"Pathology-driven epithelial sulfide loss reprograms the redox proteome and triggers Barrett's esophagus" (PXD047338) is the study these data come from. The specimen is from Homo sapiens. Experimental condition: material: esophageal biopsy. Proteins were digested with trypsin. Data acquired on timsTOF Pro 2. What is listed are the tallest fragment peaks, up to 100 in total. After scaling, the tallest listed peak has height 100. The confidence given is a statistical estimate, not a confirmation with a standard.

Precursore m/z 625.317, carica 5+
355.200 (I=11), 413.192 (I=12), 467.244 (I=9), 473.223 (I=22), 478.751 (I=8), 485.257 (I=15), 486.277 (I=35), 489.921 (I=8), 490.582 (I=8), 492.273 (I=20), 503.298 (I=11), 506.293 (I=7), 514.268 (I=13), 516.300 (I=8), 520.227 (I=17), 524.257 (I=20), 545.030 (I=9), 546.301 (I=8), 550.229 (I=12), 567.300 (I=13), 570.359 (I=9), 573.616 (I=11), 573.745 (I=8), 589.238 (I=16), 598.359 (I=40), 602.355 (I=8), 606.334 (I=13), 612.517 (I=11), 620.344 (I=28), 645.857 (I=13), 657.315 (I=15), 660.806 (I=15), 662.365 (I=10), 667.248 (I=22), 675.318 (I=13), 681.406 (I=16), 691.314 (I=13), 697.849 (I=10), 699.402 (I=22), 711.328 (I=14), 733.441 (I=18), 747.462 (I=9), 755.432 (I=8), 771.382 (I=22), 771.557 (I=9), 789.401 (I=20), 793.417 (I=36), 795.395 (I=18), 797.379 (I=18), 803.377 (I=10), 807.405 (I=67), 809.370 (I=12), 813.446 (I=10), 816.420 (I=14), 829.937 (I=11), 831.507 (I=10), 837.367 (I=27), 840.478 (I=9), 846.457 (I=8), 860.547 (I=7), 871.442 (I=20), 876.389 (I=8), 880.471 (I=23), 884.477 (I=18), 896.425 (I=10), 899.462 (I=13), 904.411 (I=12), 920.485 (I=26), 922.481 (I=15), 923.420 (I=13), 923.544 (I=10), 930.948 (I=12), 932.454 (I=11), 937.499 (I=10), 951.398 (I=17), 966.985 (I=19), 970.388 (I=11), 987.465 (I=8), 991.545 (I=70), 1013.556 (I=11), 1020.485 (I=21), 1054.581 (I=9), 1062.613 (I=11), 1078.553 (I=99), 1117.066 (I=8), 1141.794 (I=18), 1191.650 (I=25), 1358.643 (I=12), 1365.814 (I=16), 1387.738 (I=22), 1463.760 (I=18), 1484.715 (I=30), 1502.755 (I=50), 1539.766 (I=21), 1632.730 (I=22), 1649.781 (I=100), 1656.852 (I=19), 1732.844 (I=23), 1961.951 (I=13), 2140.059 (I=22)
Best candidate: KVADALTNAVAHVD[Dehydrated]DM[Oxidation]PNALSALSDLHAHK (possible, 55%) or KVADALTNAVAHVDD[Dehydrated]M[Oxidation]PNALSALSDLHAHK (unlikely, 25%)
Localization is not certain.
From protein: Hemoglobin subunit alpha (HBA1, P69905) | Precursor neutral mass: 3121.549 Da
Fragment assignments (first sequence):
492.273 → y4
570.359 → a6
598.359 → b6
612.517 → prec-64^5
645.857 → b13^2
681.406 → b7-18
699.402 → b7
789.401 → y7-18
807.405 → y7
813.446 → b8
884.477 → b9
920.485 → y8
930.948 → b18^2
991.545 → y9
1054.581 → b11
1078.553 → y10
1191.650 → b12
1387.738 → b14
1502.755 → b15
1649.781 → b16
2140.059 → y20